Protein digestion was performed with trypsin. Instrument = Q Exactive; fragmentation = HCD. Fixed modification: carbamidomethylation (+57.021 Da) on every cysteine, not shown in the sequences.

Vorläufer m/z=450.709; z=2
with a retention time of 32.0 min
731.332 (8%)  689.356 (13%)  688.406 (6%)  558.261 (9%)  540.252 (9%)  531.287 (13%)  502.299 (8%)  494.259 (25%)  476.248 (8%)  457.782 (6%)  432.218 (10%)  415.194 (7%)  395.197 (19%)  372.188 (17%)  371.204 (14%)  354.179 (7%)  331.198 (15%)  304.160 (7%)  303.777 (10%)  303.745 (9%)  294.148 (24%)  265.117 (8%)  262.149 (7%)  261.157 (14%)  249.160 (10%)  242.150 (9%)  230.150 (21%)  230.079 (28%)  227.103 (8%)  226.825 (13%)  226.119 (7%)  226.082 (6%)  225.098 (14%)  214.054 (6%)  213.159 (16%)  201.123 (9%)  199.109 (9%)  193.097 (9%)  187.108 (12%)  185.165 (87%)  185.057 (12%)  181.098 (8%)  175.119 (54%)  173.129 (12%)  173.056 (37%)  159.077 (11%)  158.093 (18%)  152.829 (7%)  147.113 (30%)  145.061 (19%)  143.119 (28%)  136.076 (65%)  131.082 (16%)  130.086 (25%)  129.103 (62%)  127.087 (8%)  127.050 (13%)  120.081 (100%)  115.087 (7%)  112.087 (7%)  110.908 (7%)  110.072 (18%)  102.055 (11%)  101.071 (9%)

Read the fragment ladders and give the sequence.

For precursor m/z 450.709 and charge 2+: neutral mass 899.403 Da.

y ladder as read from the C-terminus, with water plus a proton (19.018) as the base:
y1 147.113: +128.095 = K
y2 294.148: +147.035 = M(+15.99)
y3 395.197: +101.049 = T
y4 558.261: +163.064 = Y
The whole peptide (MH+) lies 342.15 above the last y ion, matching residues not identified by this step

The b series goes from the N-terminus, and its starting value is a proton (1.007):
b2 173.056: +172.049 = a gap consistent with D + G
b3 230.079: +57.023 = G

The complement of y 558.261 lies 113.08 from b 230.079: L/I

Reading, N- to C-terminus: [172.049]GLYTM[Oxidation]K (unresolved stretches are given as masses). Each L may be isoleucine.

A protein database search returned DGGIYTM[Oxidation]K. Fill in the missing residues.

172.049: DG, 172.048 by calculation
Total: 899.406 Da calculated, 899.403 Da from the precursor.

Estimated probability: 99%
Peak annotations: 129.103 = y1-H2O, 130.086 = y1-NH3, 136.076 = imm. Y, 145.061 = a2, 147.113 = y1, 173.056 = b2, 230.079 = b3, 230.150 = y2-CH4SO, 294.148 = y2, 331.198 = y3-CH4SO, 395.197 = y3, 494.259 = y4-CH4SO, 540.252 = y4-H2O, 558.261 = y4